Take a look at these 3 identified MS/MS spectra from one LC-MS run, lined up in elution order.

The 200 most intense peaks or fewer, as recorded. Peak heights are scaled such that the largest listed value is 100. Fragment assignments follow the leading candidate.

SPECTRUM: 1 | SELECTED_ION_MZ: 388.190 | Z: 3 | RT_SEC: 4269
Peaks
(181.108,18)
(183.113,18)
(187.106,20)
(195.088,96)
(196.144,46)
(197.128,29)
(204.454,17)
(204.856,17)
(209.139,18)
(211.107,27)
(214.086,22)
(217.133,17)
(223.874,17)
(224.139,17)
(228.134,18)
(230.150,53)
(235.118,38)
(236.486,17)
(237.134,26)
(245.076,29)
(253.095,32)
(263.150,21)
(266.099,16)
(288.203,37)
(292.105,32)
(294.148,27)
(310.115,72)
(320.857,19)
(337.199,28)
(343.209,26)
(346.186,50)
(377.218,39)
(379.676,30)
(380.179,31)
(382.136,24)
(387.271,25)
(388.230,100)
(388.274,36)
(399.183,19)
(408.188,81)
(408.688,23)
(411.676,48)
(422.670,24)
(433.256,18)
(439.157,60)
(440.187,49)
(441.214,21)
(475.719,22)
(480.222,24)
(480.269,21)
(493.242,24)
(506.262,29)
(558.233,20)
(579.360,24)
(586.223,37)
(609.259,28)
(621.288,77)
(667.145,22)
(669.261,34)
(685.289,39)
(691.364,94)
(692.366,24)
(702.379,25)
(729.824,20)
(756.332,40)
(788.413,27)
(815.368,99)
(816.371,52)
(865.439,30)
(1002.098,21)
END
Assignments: 815.37 = y(7)-CH4SO; 408.19 = y(7)-CH4SO²⁺; 621.29 = y(5)-CH4SO; 230.15 = y(2)-CH4SO; 816.37 = y(7)-CH4SO iso1; 440.19 = y(7)²⁺; 411.68 = y(6)²⁺; 685.29 = y(5); 377.22 = y(3)-CH4SO; 379.68 = y(6)-CH4SO²⁺; 506.26 = y(4)-CH4SO; 294.15 = y(2); 408.69 = y(7)-CH4SO²⁺ iso1; 441.21 = y(3)
Candidate: IGIGHDEFM[+15.9949]K (fairly high)

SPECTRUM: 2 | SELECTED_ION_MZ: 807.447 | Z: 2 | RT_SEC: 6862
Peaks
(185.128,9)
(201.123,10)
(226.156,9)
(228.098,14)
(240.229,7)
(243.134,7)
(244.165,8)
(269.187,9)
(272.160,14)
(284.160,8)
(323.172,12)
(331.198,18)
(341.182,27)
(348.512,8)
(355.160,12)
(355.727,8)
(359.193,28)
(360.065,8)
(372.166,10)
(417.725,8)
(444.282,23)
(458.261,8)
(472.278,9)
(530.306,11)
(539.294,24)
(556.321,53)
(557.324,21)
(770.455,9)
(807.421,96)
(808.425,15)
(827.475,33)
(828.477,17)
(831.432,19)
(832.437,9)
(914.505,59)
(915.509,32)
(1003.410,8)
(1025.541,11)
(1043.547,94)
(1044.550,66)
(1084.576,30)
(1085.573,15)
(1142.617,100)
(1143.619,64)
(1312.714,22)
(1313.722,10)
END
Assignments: 1142.62 = y(11); 1043.55 = y(10); 1044.55 = y(10) iso1; 1143.62 = y(11) iso1; 914.51 = y(9); 556.32 = y(5); 827.48 = y(8); 915.51 = y(9) iso1; 359.19 = b(4); 341.18 = b(4)-H2O; 539.29 = y(5)-NH3; 444.28 = a(5); 1312.71 = y(13); 557.32 = y(5) iso1; 331.20 = a(4); 828.48 = y(8) iso1; 272.16 = int. TGI; 1025.54 = y(10)-H2O; 1313.72 = y(13) iso1; 201.12 = b(2); 472.28 = b(5); 770.46 = y(7); 284.16 = b(3)-H2O
Candidate: LSTGIVESGTLPNGLR (high)

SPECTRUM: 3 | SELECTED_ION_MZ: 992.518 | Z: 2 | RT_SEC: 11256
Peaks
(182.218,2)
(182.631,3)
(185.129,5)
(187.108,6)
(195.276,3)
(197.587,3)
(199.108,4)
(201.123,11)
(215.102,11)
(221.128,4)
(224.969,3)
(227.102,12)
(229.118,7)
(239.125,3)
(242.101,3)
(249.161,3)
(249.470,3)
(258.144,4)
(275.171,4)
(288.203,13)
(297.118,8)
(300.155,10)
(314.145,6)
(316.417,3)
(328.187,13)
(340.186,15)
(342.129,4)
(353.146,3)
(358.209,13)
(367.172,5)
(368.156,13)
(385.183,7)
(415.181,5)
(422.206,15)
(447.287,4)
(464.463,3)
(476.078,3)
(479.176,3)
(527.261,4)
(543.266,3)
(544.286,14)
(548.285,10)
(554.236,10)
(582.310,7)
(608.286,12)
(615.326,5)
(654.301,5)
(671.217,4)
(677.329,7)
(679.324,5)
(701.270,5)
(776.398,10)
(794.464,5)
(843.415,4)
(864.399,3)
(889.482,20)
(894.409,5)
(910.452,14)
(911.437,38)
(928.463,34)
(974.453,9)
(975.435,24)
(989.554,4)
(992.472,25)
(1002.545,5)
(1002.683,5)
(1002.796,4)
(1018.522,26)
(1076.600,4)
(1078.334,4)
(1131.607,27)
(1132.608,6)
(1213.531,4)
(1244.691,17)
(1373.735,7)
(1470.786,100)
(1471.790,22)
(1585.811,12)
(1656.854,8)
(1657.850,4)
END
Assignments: 1470.79 = y(12); 1131.61 = y(9); 1018.52 = y(8); 1471.79 = y(12) iso1; 889.48 = y(7); 1244.69 = y(10); 340.19 = int. PEL; 328.19 = b(3); 288.20 = y(2); 1585.81 = y(13); 215.10 = b(2); 548.29 = y(4); 776.40 = y(6); 300.16 = int. DIA; 1656.85 = y(14); 582.31 = int. PELLE; 1373.74 = y(11); 677.33 = y(5); 1132.61 = y(9) iso1; 187.11 = a(2); 415.18 = int. DIAD; 342.13 = int. DPE; 1657.85 = y(14) iso1
Candidate: VDIADPELLELVEMELR (high)

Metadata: Organism of origin: Chlorobaculum tepidum TLS. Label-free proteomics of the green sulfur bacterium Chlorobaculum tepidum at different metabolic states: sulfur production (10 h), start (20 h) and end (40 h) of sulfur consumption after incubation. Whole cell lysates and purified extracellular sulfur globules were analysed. Digestion: trypsin. Fragmentation | HCD.